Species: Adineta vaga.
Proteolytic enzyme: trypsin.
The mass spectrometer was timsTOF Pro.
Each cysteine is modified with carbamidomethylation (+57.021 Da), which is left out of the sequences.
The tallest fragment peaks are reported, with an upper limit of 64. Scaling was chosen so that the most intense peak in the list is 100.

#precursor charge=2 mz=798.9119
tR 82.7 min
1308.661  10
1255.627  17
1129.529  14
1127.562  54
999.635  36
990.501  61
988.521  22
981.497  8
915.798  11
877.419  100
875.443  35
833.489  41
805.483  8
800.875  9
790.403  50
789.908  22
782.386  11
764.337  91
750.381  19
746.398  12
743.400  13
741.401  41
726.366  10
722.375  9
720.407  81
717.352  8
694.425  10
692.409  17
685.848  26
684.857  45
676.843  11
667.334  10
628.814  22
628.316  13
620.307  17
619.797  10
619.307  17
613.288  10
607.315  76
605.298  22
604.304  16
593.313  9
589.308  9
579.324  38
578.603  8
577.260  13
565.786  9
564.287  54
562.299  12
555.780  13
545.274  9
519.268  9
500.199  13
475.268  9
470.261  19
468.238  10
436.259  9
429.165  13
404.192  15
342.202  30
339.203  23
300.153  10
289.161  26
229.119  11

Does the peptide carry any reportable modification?
No reportable modification.

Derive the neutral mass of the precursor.
With 1.00728 as the proton mass, (m/z − 1.00728) × 2 = 1595.809 Da.

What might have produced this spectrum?
* DLLQHLLCSIDNR - secure

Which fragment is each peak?
y7 (877.419), y6 (764.337), b6 (720.407), b5 (607.315), y8 (990.501), y9^2 (564.287), y9 (1127.562), p-NH3^2 (790.403), y11^2 (684.857), y12^2 (741.401), b7 (833.489), a5 (579.324), b3 (342.202), y2 (289.161), p-H2O^2 (789.908), b4 (470.261), a6 (692.409), y10 (1255.627), y10-H2O^2 (619.307), y5 (604.304), y3 (404.192), y9-NH3^2 (555.780), y10^2 (628.316), b2 (229.119), y10-NH3^2 (619.797), b11 (1308.661), b5-H2O (589.308)

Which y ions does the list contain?
y2, y3, y5, y6, y7, y8, y9, y10, y11 and y12.

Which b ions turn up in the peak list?
b2, b3, b4, b5, b6, b7 and b11.